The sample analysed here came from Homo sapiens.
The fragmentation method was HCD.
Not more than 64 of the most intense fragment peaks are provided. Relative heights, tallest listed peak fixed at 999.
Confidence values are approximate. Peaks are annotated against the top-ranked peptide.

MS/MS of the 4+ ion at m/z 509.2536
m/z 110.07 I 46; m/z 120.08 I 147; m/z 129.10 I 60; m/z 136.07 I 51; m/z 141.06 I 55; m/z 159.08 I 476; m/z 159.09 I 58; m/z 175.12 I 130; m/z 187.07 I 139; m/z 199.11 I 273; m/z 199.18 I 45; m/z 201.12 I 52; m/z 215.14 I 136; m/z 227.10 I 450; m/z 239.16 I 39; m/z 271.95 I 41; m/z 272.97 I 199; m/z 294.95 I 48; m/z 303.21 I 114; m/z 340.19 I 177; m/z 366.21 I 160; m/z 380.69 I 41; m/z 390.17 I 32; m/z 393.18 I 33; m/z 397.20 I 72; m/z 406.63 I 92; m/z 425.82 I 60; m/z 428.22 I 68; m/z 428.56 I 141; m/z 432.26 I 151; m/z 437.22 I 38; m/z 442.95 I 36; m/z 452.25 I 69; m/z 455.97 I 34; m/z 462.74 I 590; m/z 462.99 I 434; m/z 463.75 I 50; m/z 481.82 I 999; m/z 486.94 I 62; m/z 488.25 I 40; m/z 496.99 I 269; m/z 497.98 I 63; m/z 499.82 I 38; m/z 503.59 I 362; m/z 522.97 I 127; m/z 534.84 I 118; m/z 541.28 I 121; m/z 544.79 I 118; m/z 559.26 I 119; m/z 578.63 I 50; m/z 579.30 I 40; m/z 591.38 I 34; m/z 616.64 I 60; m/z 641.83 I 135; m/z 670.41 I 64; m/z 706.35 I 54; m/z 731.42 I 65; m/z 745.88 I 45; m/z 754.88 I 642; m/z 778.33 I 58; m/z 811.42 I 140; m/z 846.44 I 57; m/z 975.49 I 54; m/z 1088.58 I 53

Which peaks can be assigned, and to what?
- 110.07: immonium H
- 159.08: a2
- 159.09: immonium W
- 175.12: y1
- 187.07: b2
- 303.21: y2
- 340.19: int(PEL)
- 366.21: y5++
- 397.20: int(LPEG)
- 428.22: y10+++
- 432.26: y3
- 462.74: y15++++
- 462.99: y15++++ 13C
- 488.25: y7++
- 503.59: y12+++
- 541.28: y13+++
- 544.79: y8++
- 616.64: y15+++
- 641.83: y10++
- 706.35: y11++
- 731.42: y5
- 754.88: y12++
- 811.42: y13++
- 846.44: y6
- 975.49: y7
- 1088.58: y8

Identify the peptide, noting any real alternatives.
DAPELPEGHLEDWLEKR
Posterior probability: 99%